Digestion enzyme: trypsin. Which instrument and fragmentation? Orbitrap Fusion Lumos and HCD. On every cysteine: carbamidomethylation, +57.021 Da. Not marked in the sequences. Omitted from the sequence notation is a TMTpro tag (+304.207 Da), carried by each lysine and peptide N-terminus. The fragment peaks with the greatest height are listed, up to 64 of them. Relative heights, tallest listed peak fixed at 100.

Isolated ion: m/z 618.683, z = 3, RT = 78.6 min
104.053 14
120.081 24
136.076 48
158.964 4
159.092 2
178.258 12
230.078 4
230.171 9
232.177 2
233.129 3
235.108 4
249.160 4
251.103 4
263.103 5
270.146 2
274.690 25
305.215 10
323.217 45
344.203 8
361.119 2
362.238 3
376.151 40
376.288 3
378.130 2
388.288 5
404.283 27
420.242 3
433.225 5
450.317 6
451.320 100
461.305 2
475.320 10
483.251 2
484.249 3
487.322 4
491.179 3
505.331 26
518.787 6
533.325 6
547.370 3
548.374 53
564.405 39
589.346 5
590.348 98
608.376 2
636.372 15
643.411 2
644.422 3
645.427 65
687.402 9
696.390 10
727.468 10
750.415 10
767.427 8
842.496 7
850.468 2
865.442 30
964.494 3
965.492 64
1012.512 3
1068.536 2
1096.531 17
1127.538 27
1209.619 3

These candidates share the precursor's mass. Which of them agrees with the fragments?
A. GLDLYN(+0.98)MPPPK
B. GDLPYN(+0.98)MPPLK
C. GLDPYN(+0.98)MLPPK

C
The matched b and y ions number 9 for A, 8 for B and 13 for C.

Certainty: 99%
Peak assignments:
m/z 104.053: imm M
m/z 136.076: imm Y
m/z 274.690: y2^2
m/z 305.215: whole tag
m/z 323.217: y3^2
m/z 362.238: b1
m/z 376.151: DPY internal
m/z 451.320: y1
m/z 475.320: b2
m/z 491.179: DPYN(+0.98) internal
m/z 548.374: y2
m/z 590.348: b3
m/z 645.427: y3
m/z 687.402: b4
m/z 850.468: b5
m/z 965.492: b6
m/z 1068.536: a7
m/z 1096.531: b7
m/z 1209.619: b8